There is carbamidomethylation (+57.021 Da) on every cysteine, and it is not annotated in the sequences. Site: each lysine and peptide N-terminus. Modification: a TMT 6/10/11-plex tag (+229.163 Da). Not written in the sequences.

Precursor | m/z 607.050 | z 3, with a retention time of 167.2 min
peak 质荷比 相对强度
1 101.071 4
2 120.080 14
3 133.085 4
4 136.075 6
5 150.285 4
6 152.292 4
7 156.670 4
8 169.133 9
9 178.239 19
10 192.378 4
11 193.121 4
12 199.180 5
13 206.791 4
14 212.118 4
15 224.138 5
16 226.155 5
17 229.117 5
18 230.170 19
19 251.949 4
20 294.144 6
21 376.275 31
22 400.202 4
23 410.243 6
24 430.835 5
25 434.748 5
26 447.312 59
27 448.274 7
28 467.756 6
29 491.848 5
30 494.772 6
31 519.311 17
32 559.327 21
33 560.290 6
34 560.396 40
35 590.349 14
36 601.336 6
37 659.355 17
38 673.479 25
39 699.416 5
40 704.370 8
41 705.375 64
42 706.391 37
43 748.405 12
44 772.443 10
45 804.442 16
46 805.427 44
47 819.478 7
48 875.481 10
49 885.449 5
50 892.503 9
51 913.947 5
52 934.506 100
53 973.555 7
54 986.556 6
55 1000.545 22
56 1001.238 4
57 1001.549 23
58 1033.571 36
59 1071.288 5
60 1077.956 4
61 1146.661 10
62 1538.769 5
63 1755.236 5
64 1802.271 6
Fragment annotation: y1 +K (376.28); y2 +A (447.31); y3 +L (560.40); y4 +L (673.48); b3 +TLD (559.33); b4 +F (706.39); b5 +I (819.48); b6 +D (934.51); b7 +V (1033.57); b8 +L (1146.66); int. LD (229.12); Imm-F (120.08); intact tag (230.17)
Sequence: TLDFIDVLLLAK, high, 99%
PTMs: only the fixed ones | Elemental formula: C81[13C]8H149N15[15N]2O22 | Theoretical neutral mass: 1818.1272 Da | Matched intensity: 46% | Backbone bonds with an ion: 9 of 11 | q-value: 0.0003

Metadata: The origin of the sample is Felis catus. Proteins were digested with trypsin. What were the spectra measured on? Orbitrap Fusion Lumos.